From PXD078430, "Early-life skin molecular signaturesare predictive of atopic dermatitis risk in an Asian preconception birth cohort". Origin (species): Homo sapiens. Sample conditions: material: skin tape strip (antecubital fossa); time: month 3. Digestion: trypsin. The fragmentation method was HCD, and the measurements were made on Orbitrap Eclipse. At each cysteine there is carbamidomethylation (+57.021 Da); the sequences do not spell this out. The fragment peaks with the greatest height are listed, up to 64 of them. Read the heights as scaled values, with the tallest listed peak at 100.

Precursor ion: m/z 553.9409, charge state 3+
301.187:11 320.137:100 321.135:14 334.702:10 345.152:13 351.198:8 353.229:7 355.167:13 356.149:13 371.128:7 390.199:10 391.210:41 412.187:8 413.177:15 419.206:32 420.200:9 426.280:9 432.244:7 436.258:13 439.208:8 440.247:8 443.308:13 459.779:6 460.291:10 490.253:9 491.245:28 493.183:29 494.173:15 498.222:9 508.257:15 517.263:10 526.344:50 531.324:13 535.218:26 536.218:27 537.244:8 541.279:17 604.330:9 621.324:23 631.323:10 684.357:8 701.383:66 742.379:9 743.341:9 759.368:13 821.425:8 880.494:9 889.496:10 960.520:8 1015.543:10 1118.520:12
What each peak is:
ion	m/z
y8	889.496
b4	498.222
y9	960.520
Match: SCHLAMAPNHAVVSR[Label:13C(6)15N(4)] 40%